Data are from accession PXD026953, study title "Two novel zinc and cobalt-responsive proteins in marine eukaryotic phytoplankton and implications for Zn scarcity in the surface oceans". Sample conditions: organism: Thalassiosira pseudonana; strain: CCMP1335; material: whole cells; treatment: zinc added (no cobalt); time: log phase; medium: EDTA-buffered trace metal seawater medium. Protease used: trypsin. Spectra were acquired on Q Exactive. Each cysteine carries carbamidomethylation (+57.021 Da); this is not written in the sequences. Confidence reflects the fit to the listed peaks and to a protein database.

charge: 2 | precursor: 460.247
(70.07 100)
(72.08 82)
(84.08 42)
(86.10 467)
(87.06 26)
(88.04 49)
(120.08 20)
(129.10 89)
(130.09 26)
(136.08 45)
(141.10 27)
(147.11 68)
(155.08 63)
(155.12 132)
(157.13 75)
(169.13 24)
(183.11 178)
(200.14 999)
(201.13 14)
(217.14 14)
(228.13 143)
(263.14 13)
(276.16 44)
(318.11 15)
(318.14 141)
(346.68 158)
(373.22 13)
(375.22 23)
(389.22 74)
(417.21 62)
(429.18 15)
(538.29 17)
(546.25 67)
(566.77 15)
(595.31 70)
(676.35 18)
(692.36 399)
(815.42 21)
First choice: NLPGYVEK
Estimated probability: 0.99
Modifications: none; Matched intensity: 82%; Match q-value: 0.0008; Source protein: Uncharacterized protein (THAPSDRAFT_20603, B8BSY9); Location: 130-137; Precursor neutral mass: 918.479 Da; Order not shown by the fragments: N1-L2
Peak annotations:
147.11 y1
276.16 y2
375.22 y3
538.29 y4
595.31 y5
692.36 y6
346.68 y6++
228.13 b2
129.10 y1-H2O
130.09 y1-NH3
87.06 a1
200.14 a2
155.08 int PG
263.14 int YV
318.14 int PGY
417.21 int PGYV
546.25 int PGYVE
70.07 P immonium
72.08 V immonium
84.08 K-NH3 immonium
86.10 L/I immonium
136.08 Y immonium